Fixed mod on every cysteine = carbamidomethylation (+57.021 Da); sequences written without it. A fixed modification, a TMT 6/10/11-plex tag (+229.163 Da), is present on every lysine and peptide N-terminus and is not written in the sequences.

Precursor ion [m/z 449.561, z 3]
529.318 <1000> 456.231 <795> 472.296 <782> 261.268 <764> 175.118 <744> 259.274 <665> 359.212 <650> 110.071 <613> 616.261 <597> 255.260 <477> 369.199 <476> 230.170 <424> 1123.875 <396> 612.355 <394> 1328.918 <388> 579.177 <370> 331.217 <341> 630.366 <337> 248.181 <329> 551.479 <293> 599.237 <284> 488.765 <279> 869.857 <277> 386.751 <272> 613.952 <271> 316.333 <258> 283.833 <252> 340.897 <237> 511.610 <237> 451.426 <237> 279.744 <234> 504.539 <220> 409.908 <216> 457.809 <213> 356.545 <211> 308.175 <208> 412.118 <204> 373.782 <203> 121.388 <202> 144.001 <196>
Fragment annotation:
110.071  imm. H
175.118  y1
230.170  tag ion
331.217  a1
359.212  b1
369.199  y3
456.231  y4
472.296  b2
529.318  b3
599.237  y5-NH3
612.355  b4-H2O
616.261  y5
630.366  b4
Candidate peptides:
  EIGTTCSGHR (secure, 99%)
Elemental formula: C51[13C]4H92N17[15N]O19S | Bonds covered: 8 of 9 | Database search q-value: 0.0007 | Neutral mass: 1345.661 Da | Stretches of unproven order: G8-H9

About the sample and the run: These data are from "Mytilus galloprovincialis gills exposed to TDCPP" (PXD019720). The sample was taken from Mytilus galloprovincialis. The sample: run type: fraction series; material: gills; mixed conditions: control, solvent control (acetone) and TDCPP 10 µg/L at 7 and 28 days; extract: high pH reversed-phase peptide fraction; fraction: fraction 8. Enzyme used for proteolysis: trypsin. The mass spectrometer used for acquisition was LTQ Orbitrap Elite.